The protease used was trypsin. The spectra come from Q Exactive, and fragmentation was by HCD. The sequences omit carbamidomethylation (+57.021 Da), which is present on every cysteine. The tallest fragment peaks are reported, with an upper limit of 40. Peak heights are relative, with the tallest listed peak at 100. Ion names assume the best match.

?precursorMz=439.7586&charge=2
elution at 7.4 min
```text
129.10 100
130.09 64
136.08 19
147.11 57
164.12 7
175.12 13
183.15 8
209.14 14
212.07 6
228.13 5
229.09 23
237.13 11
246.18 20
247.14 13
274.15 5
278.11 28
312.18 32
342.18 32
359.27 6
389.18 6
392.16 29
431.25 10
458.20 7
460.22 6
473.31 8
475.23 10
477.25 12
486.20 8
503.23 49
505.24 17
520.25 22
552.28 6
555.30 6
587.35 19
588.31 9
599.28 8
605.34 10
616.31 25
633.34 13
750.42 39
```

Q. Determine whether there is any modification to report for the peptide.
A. Modifications to report: none.

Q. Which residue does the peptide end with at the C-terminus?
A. Lysine, i.e. K.

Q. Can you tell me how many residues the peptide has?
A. Residue count: 7.

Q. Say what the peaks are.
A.
y1+ 147.11
y2+ 246.18
y3+ 359.27
y4+ 473.31
y5+ 587.35
y6+ 750.42
b4+ 520.25
b5+ 633.34
y1-H2O+ 129.10
y1-NH3+ 130.09
b2-H2O+ 274.15
b3-NH3+ 389.18
b4-NH3+ 503.23
b5-NH3+ 616.31
a5+ 605.34
precursor-NH3++ 431.25
int(NL) 228.13
int(NN) 229.09
int(YN) 278.11
int(NNL) 342.18
int(YNN) 392.16
int(YNNL) 505.24
immonium Y 136.08

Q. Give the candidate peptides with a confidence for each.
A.
- KYNNLVK - 0.99

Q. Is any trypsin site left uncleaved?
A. 1 in total, after K1.

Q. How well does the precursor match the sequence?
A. Error +0.6 ppm vs. calculated m/z 439.7584.

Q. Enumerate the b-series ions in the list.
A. b4 and b5.